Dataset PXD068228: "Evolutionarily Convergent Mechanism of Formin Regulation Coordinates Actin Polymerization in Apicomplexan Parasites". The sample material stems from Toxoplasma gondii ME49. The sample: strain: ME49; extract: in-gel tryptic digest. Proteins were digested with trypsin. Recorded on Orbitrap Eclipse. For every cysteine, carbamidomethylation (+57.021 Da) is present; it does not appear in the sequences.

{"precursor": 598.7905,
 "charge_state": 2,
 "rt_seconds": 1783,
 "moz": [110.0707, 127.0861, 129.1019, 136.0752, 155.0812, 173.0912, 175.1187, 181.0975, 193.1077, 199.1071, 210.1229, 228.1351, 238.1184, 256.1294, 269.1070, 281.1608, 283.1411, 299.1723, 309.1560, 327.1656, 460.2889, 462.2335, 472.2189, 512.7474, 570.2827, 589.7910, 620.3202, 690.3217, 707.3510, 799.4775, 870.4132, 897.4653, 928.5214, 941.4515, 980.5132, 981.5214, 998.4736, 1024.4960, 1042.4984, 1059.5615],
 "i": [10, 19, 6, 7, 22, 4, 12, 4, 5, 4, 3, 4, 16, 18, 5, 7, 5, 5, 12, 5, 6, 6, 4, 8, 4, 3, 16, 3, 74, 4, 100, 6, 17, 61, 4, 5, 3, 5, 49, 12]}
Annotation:
mz,ion
175.1187,y1 +R
460.2889,y4 +TAL
620.3202,y5 +C
707.3510,y6 +S
870.4132,y7 +Y
941.4515,y8 +A
1042.4984,y9 +T
570.2827,y10^2 +P
155.0812,b2 +GP
256.1294,b3 +T
327.1656,b4 +A
690.3217,y6-NH3
1024.4960,y9-H2O
512.7474,y9-H2O^2
238.1184,b3-H2O
309.1560,b4-H2O
472.2189,b5-H2O
127.0861,a2
228.1351,a3
299.1723,a4
589.7910,parent-H2O^2
173.0912,int(TA)
181.0975,int(PT-H2O)
199.1071,int(PT)
136.0752,immonium Y
Possible peptides: {"GPTAYSCTALR": 0.99}
Modified residues: only the fixed ones
Chemical formula: C50H81N15O17S
Calculated mass: 1195.5656 Da
Explained intensity: 83%
Neutral mass: 1195.566 Da
Order not fixed by the main ion series: T8-L10